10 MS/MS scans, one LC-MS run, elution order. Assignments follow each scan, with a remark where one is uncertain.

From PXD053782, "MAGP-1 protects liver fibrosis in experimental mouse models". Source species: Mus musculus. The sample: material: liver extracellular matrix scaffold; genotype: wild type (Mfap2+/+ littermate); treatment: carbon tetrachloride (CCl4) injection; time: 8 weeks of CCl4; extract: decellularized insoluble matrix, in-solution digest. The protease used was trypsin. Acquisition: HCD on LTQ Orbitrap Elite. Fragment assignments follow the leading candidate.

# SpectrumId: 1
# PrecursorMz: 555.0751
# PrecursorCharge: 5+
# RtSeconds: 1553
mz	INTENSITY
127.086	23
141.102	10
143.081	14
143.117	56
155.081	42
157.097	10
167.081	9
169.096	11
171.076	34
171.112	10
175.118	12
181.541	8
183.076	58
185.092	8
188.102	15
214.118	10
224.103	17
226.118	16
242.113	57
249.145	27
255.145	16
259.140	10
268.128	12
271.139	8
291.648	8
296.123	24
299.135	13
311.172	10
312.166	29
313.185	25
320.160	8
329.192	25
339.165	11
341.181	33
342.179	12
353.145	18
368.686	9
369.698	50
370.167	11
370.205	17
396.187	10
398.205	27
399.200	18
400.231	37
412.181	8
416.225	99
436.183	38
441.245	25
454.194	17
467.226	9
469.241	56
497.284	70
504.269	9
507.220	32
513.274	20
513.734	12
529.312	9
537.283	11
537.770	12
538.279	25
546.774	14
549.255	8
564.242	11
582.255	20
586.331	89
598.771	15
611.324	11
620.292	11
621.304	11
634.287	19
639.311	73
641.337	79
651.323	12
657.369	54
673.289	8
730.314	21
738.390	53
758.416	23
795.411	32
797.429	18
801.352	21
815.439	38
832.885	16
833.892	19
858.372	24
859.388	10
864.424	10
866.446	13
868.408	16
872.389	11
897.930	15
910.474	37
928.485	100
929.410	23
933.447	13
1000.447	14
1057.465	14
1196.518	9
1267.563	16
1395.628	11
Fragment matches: y_1 175.118, y_3 329.192, y_4 400.231, y_5 497.284, y_5++ 249.145, y_7 641.337, y_8 738.390, y_8++ 369.698, y_9 795.411, y_9++ 398.205, y_10 866.446, y_11++ 469.241, y_19++ 833.892, y_21++ 897.930, y_22++ 933.447, b_2 171.112, b_4 341.181, y_2-NH3 255.145, y_3-NH3 312.166, y_6-NH3 537.283, a_2 143.117, a_4 313.185, internal GPA 226.118, internal P(ox)GA 242.113, internal P(ox)GP 268.128, internal AGAA 271.139, internal GAP(ox)G 299.135, internal AP(ox)GP 339.165, internal P(ox)GPAG 396.187, internal P(ox)GPAGA 467.226
Best hit: GIP(ox)GAVGAP(ox)GPAGASGDRGEAGAAGPSGPAGPR - doubtful

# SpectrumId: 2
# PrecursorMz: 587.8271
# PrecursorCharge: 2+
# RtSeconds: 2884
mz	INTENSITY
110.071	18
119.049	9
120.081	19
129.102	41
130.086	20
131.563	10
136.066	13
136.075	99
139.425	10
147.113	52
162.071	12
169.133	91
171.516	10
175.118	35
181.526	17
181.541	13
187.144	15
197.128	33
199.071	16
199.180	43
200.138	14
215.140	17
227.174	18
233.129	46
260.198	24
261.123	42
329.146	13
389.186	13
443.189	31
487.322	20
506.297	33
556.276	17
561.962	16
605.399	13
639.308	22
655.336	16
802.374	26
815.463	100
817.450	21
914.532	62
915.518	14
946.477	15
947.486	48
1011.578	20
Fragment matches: y_1 147.113, y_2 260.198, y_4 487.322, y_7 815.463, y_8 914.532, y_9 1011.578, y_9++ 506.297, b_2 261.123, b_7 802.374, y_1-H2O 129.102, y_1-NH3 130.086, a_2 233.129, internal PV-CO 169.133, internal PV 197.128, internal IL-CO 199.180, internal IL 227.174, internal VNS(fo) 329.146, internal NS(fo)VN 443.189, internal PVNS(fo)VN 639.308, Imm-Y 136.075
Best hit: YPVNS(fo)VNILK - fairly confident

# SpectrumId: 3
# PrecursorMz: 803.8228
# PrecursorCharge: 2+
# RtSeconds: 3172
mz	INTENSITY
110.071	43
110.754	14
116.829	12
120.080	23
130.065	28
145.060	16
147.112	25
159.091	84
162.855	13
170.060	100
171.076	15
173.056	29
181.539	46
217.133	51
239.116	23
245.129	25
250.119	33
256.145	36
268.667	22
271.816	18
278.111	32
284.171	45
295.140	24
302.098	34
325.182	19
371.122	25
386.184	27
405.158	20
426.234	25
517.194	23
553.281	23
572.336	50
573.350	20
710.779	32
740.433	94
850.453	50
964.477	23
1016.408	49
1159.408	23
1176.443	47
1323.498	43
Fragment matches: y_1 147.112, y_2 284.171, y_8 1016.408, y_9 1176.443, y_11++ 710.779, b_10 1323.498, y_9-NH3 1159.408, a_2 256.145, internal PFC(cam) 405.158, Imm-H 110.071, Imm-F 120.080, Imm-W 159.091
Best hit: WPFC(cam)SDDDWNHK - leaning

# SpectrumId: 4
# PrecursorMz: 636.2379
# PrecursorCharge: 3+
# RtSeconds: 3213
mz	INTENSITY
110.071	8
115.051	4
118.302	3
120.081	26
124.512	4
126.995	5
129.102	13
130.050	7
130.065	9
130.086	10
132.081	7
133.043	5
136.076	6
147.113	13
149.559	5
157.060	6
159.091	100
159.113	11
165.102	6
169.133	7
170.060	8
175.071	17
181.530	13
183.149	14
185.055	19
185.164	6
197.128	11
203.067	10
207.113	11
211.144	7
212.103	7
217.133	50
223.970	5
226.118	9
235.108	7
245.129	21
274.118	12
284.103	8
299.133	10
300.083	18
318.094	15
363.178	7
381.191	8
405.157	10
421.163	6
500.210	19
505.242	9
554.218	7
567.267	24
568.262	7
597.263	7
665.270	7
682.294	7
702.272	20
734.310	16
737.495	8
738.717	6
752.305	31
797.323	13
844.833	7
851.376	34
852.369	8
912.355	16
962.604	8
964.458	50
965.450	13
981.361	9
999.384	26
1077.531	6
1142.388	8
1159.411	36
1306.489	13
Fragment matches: y_1 147.113, y_3 381.191, y_4 567.267, y_5 682.294, y_6 797.323, y_7 912.355, y_8 999.384, y_9 1159.411, y_10 1306.489, y_11++ 702.272, b_2 203.067, b_3 318.094, y_1-H2O 129.102, y_1-NH3 130.086, y_3-H2O 363.178, y_5-NH3 665.270, y_9-NH3 1142.388, b_2-H2O 185.055, b_3-H2O 300.083, a_2 175.071, internal PF-CO 217.133, internal PF 245.129, internal WN(-nh3) 284.103, internal PFC(cam) 405.157, internal WN(-nh3)H 421.163, Imm-H 110.071, Imm-F 120.081, Imm-C(cam) 133.043, Imm-W 159.091
Best hit: DSDWPFC(cam)SDDDWN(-nh3)HK - leaning

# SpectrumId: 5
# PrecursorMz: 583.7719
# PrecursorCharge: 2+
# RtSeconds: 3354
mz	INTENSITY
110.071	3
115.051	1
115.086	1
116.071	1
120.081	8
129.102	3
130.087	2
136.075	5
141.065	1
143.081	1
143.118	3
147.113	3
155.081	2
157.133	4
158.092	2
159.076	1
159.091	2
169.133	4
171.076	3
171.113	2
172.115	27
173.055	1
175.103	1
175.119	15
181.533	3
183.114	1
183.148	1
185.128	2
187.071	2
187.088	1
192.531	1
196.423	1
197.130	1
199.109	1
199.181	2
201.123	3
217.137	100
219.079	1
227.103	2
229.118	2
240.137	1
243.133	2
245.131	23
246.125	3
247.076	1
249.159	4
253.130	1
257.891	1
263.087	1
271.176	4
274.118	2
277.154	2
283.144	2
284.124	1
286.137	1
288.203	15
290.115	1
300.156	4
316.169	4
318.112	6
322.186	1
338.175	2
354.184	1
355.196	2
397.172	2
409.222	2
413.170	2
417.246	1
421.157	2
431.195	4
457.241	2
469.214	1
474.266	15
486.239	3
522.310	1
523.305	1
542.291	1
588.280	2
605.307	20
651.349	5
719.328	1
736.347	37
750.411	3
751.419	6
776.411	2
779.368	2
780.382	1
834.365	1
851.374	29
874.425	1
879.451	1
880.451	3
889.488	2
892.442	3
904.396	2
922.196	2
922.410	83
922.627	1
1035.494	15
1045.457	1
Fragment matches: y_1 175.119, y_2 288.203, y_3 417.246, y_4 474.266, y_5 605.307, y_6 736.347, y_7 851.374, y_8 922.410, y_9 1035.494, b_2 245.131, b_3 316.169, b_4 431.195, y_1-NH3 158.092, y_2-NH3 271.176, y_4-NH3 457.241, y_5-NH3 588.280, y_8-H2O 904.396, a_2 217.137, internal LA-CO 157.133, internal AD-CO 159.076, internal LA 185.128, internal AD 187.071, internal DM-CO 219.079, internal Q(deam)L 243.133, internal DM 247.076, internal MM 263.087, internal LAD 300.156, internal ADM 318.112
Best hit: MLADMMGQ(deam)LR - confident

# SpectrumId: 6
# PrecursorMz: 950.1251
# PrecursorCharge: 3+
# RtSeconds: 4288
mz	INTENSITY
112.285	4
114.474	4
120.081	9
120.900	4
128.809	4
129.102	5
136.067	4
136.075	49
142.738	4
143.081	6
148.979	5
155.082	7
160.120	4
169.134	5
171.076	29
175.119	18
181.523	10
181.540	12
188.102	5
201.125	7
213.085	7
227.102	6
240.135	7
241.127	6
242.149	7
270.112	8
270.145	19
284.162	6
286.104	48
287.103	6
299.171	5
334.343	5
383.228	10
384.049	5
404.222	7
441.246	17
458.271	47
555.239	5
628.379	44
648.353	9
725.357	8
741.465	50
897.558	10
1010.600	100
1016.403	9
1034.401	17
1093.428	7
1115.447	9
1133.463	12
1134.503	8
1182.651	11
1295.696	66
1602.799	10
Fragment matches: y_1 175.119, y_4 458.271, y_6 628.379, y_7 741.465, y_9 897.558, y_10 1010.600, y_12 1182.651, y_13 1295.696, y_13++ 648.353, y_16 1602.799, b_2 155.082, b_3 270.112, b_11 1034.401, b_12 1133.463, y_4-NH3 441.246, b_11-H2O 1016.403, b_12-H2O 1115.447, internal P(ox)G-CO 143.081, internal P(ox)G 171.076, internal IS 201.125, internal P(ox)GV 270.145, internal GLP(ox) 284.162, internal P(ox)GD 286.104, internal P(ox)GVL 383.228, internal P(ox)GDP(ox)GV 555.239, Imm-F 120.081, Imm-Y 136.075
Best hit: GPDSFTDADGAVISGYP(ox)GDP(ox)GVLGLP(ox)GLR - tentative

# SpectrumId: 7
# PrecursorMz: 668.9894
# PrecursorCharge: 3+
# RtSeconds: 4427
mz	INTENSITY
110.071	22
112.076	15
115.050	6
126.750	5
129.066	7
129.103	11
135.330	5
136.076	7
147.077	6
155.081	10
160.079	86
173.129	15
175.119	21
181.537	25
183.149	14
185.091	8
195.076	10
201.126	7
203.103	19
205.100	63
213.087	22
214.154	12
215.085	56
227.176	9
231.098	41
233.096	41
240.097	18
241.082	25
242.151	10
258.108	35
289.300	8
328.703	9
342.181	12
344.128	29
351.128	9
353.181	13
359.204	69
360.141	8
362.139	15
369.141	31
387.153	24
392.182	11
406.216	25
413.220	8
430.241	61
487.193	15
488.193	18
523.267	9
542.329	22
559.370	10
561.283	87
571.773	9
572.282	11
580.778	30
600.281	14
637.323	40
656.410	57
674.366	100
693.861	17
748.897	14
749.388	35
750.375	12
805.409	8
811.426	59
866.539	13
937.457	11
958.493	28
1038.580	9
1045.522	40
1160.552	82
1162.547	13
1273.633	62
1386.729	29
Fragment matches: y_1 175.119, y_3 359.204, y_4 430.241, y_5 561.283, y_6 674.366, y_7 811.426, y_7++ 406.216, y_8 958.493, y_9 1045.522, y_9++ 523.267, y_10 1160.552, y_10++ 580.778, y_11 1273.633, y_11++ 637.323, y_12 1386.729, y_12++ 693.861, y_16++ 937.457, b_2 233.096, b_3 362.139, y_3-NH3 342.181, y_10-H2O++ 571.773, b_2-H2O 215.085, b_3-H2O 344.128, a_2 205.100, internal PS 185.091, internal TE-CO 203.103, internal TE-H2O 213.087, internal QL-CO 214.154, internal LL 227.176, internal TE 231.098, internal EQ-H2O 240.097, internal QL 242.151, internal EQ 258.108, internal TEE 360.141, internal EEQ-H2O 369.141, internal EEQ 387.153, internal LMAP 413.220, internal DSFH 487.193, Imm-H 110.071
Best hit: MTEEQLLDSFHLMAPSR - confident

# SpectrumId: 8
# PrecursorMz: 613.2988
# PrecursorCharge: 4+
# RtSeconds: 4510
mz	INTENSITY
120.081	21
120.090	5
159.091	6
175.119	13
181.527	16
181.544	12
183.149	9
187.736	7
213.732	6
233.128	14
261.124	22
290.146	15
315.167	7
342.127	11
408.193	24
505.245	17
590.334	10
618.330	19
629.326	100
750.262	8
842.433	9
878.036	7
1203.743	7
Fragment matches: y_1 175.119, y_2 290.146, y_5 629.326, y_5++ 315.167, y_7 842.433, b_2 261.124, b_3 408.193, b_4 505.245, b_5 618.330, a_2 233.128, a_5 590.334, Imm-F 120.081
Best hit: PYFPIPEDC(cam)TFIQNVPLEDR - fairly confident

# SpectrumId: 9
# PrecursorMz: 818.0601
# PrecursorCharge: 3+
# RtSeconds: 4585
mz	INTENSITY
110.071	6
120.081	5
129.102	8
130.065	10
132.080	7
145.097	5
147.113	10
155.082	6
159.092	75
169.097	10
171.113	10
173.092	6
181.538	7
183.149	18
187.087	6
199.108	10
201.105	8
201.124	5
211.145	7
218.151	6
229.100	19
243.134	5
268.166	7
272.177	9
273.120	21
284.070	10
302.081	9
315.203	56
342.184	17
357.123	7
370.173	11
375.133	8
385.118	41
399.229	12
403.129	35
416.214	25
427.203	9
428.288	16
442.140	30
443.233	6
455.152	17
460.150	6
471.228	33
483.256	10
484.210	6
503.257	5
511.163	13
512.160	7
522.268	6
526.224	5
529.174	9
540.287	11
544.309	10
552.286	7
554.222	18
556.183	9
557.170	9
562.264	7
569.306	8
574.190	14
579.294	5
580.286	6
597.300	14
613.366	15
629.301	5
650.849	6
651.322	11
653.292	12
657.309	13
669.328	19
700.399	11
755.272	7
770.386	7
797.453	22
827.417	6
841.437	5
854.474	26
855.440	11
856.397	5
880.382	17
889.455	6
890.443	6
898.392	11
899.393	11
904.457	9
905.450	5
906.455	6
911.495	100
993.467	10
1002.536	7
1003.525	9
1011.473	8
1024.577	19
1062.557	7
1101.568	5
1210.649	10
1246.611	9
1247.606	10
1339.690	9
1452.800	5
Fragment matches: y_1 147.113, y_2 218.151, y_3 315.203, y_4 428.288, y_6 613.366, y_7 700.399, y_8 797.453, y_8++ 399.229, y_9 854.474, y_10 911.495, y_11 1024.577, y_12 1210.649, y_13 1339.690, b_3 302.081, b_4 403.129, b_5 460.150, b_6 574.190, y_1-H2O 129.102, y_2-NH3 201.124, b_3-H2O 284.070, b_4-H2O 385.118, b_5-H2O 442.140, b_6-H2O 556.183, b_6-NH3 557.170, b_8-NH3 755.272, a_4 375.133, internal AT-CO 145.097, internal GP 155.082, internal PA 169.097, internal IG 171.113, internal AT 173.092, internal LP-CO 183.149, internal PT 199.108, internal PM-CO 201.105, internal LP 211.145, internal PM 229.100, internal LE 243.134, internal TGN 273.120, internal PML 342.184, internal TGNP 370.173, internal PTPM 427.203, internal TPML 443.233, internal PMLE 471.228, internal PSGQL 483.256, internal PTPML 540.287, internal PMLEW 657.309, internal PTPMLE 669.328, internal PMLEWI 770.386, Imm-W 159.092
Best hit: C(pyrocam)SATGNPTPMLEWIGGPSGQLPAK - leaning

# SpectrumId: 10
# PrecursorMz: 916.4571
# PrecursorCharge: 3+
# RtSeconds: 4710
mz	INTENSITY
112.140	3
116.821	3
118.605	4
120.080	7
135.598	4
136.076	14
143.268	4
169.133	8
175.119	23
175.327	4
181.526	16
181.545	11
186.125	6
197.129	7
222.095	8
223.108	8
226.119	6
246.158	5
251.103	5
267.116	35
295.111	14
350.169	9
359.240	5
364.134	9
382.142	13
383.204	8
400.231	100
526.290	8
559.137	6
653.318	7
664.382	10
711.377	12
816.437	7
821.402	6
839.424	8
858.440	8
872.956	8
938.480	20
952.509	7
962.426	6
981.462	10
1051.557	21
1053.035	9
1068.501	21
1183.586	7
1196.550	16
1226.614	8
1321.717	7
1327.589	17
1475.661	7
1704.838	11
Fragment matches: y_1 175.119, y_2 246.158, y_3 359.240, y_6 664.382, y_9 981.462, y_10 1068.501, y_11 1196.550, y_12 1327.589, b_2 197.129, b_8 839.424, b_9 938.480, b_10 1051.557, b_13 1321.717, b_8-H2O 821.402, a_2 169.133, internal PPETID 653.318, Imm-Y 136.076
Best hit: VPPETIDSVIVGNVMQSS(fo)SDAAYLAR - tentative; VPPETIDSVIVGNVMQSSS(fo)DAAYLAR - tentative
The doubt is over which residue is modified.